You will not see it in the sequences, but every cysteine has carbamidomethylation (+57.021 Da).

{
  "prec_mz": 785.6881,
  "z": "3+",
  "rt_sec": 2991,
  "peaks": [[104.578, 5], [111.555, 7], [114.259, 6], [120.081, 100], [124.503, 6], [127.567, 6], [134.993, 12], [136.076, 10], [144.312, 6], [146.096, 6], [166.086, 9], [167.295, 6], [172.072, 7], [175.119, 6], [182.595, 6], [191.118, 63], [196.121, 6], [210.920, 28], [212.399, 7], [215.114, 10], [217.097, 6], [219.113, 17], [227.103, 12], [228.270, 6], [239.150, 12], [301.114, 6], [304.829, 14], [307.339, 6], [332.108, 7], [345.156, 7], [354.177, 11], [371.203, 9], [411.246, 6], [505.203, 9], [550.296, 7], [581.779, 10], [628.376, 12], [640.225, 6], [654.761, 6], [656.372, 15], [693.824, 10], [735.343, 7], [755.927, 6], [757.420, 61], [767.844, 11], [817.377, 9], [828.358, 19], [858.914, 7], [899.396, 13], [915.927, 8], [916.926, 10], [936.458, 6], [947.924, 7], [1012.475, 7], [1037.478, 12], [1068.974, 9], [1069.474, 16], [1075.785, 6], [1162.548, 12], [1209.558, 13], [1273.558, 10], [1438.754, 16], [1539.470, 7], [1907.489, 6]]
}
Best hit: AFGGGADFVM[Oxidation]LGGM[Oxidation]LAGHEESGGR
Estimated confidence: 90%
Close rivals: n/a
Modifications: oxidation on M10 and oxidation on M14; Chemical formula: C99H151N29O34S2; Theoretical neutral mass: 2354.0420 Da; Error: +0.2 ppm; Share of listed intensity explained: 41%; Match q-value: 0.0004; From protein: GMP reductase (guaC, Q8X984); Species: Escherichia coli; Neutral mass: 2354.042 Da
Fragment annotation:
| m/z | ion |
|---|---|
| 120.08 | imm F |
| 191.12 | a2 |
| 828.36 | y8 |
| 219.11 | b2 |
| 1069.47 | y22^2+ isotope |
| 899.40 | y9 |
| 1209.56 | y13-CH4SO |
| 1273.56 | y13 |
| 693.82 | y14^2+ |
| 215.11 | y2-NH3 |
| 1068.97 | y22^2+ |
| 915.93 | y18-CH4SO^2+ |
| 1012.48 | y10 |
| 172.07 | internal-GGG |
| 947.92 | y18^2+ |
| 175.12 | y1 |
| 301.11 | internal-GGAD |

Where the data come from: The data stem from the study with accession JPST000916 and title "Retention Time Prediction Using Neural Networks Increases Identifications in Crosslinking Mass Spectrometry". The sample was obtained from Escherichia coli. The sample: strain: K-12 BW25113; material: cell lysate (soluble high molecular weight proteome); treatment: crosslinked with disuccinimidyl suberate; extract: SEC fractions pooled, SCX and hSAX fractionation; fraction: SCX 18, hSAX 10. The peptides come from proteins digested with trypsin. Acquisition instrument: Q Exactive.